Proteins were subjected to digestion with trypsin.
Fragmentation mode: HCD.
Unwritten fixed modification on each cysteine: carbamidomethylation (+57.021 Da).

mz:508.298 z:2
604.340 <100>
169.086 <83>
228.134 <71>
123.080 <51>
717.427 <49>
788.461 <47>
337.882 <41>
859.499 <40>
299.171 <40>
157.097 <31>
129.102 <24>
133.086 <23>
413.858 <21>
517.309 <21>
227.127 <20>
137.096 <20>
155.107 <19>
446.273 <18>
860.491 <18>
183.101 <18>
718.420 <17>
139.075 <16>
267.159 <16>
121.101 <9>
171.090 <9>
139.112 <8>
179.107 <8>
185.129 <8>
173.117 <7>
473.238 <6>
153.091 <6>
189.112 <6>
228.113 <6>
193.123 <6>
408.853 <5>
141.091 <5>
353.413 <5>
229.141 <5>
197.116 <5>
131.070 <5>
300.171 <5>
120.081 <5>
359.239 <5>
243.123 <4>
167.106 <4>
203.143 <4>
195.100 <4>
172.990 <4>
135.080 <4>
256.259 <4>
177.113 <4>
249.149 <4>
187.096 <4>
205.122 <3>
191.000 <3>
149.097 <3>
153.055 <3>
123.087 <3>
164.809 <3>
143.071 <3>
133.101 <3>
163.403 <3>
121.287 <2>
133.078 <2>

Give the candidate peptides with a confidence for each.
[Carbamyl]-LAALSASLAR, probability 99%

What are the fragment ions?
mz,ion
604.340,y6
228.134,b2
717.427,y7
788.461,y8
859.499,y9
299.171,b3
157.097,b1
129.102,a1
517.309,y5
446.273,y4
185.129,internal AL
359.239,y3